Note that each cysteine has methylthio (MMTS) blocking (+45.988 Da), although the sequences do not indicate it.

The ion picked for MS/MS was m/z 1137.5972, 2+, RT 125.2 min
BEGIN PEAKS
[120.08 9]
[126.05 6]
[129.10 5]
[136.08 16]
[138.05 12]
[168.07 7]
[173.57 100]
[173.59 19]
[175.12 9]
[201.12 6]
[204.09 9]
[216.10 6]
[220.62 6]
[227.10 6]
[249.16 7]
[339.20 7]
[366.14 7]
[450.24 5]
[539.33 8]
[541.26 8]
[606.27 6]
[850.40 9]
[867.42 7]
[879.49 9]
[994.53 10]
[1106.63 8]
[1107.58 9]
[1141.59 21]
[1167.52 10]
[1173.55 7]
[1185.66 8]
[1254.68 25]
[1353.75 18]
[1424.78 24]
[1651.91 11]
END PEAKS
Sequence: YISMQNLAVIFDLLLDSYR
P(correct): 90%
Also possible: -
Modified residues: none
Chemical formula: C105H164N24O30S
Mass error: +1.4 ppm
Explained intensity: 39%
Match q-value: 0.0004
Source protein: Brefeldin A-inhibited guanine nucleotide-exchange protein 3 (Arfgef3, Q3UGY8)
Observed mass: 2273.180 Da
Explained peaks:
- immonium F, 120.08
- immonium Y, 136.08
- y1, 175.12
- a2, 249.16
- b5-17, 606.27
- b7, 850.40
- y7, 879.49
- y8, 994.53
- y9, 1141.59
- y10, 1254.68
- y11, 1353.75
- y12, 1424.78
- y14, 1651.91

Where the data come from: The sample was obtained from Mus musculus. Sample conditions: material: lacrimal gland; strain: BALB/c; health: healthy control; time: 38 weeks of age; extract: urea lysate, S-Trap tryptic digest. Digested with trypsin. The mass spectrometer used was Orbitrap Fusion ETD, with HCD as the fragmentation method.